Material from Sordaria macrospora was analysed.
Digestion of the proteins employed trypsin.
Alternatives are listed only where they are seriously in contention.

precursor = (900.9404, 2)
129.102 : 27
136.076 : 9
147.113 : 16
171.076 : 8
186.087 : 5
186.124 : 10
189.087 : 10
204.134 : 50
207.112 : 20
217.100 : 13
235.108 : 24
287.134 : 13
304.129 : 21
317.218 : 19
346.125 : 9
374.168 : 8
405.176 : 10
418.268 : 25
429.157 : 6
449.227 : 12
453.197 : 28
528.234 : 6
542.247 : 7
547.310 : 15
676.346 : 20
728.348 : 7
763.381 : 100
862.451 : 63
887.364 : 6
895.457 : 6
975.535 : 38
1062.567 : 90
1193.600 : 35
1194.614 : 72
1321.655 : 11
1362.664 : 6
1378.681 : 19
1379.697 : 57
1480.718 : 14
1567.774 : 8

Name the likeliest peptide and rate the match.
FSSTGQMSLVSEETIGK, probability 0.99

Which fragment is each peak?
147.113 y1
204.134 y2
317.218 y3
418.268 y4
547.310 y5
676.346 y6
763.381 y7
862.451 y8
975.535 y9
1062.567 y10
1193.600 y11
1321.655 y12
1378.681 y13
235.108 b2
129.102 y1-H2O
186.124 y2-H2O
217.100 b2-H2O
304.129 b3-H2O
405.176 b4-H2O
207.112 a2
171.076 internal ST-H2O
186.087 internal GQ
189.087 internal ST
287.134 internal TGQ
346.125 internal SEE
374.168 internal STGQ

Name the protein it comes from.
Tr-type G domain-containing protein (SMACR_07367, A0A8S8ZKA0), residues 242 to 258.

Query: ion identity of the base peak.
m/z 763.381 is due to y7, that is, the last 7 residues (SEETIGK), charge 1+.

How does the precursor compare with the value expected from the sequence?
A theoretical m/z of 900.9378 puts the error at +2.8 ppm.